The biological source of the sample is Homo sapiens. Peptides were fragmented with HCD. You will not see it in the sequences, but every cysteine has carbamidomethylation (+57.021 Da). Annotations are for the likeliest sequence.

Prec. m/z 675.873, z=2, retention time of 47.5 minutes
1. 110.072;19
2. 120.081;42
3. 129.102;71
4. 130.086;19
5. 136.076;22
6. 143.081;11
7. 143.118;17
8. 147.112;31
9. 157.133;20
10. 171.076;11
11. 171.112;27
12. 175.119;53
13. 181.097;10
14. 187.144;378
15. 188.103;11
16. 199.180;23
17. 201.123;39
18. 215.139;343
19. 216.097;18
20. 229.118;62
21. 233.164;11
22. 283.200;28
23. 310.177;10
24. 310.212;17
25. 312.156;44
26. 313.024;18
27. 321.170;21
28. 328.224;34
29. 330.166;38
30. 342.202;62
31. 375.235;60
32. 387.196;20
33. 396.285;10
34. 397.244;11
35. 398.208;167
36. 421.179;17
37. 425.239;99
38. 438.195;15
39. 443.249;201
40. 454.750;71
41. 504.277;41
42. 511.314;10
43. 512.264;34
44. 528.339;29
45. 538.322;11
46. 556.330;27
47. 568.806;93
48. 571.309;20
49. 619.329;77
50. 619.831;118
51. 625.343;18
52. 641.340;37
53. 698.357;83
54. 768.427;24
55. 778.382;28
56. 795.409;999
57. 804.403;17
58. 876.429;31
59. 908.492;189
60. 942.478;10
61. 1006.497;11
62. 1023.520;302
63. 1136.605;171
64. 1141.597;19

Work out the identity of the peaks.
y1 at 175.119 | y3 at 375.235 | y4 at 504.277 | y5 at 641.340 | y6 at 698.357 | y7 at 795.409 | y7++ at 398.208 | y8 at 908.492 | y8++ at 454.750 | y9 at 1023.520 | y9++ at 512.264 | y10 at 1136.605 | y10++ at 568.806 | y11++ at 625.343 | b2 at 215.139 | b3 at 328.224 | b4 at 443.249 | b5 at 556.330 | y7-NH3 at 778.382 | y9-NH3 at 1006.497 | b3-H2O at 310.212 | b4-H2O at 425.239 | b5-H2O at 538.322 | a2 at 187.144 | a5 at 528.339 | internal SL at 201.123 | internal ID at 229.118 | internal ESL-H2O at 312.156 | internal ESL at 330.166 | internal LID at 342.202 | internal PGHE at 421.179 | immonium H at 110.072

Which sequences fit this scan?
TLIDLPGHESLR
Estimated confidence: 99%
Not ruled out: none

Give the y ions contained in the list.
y1, y3, y4, y5, y6, y7, y8, y9, y10 and y11.

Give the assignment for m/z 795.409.
The ion y7 gives the peak at m/z 795.409; it corresponds to the last 7 residues (PGHESLR), charge 1+.

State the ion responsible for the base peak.
At m/z 795.409: y7, corresponding to the last 7 residues (PGHESLR), charge 1+.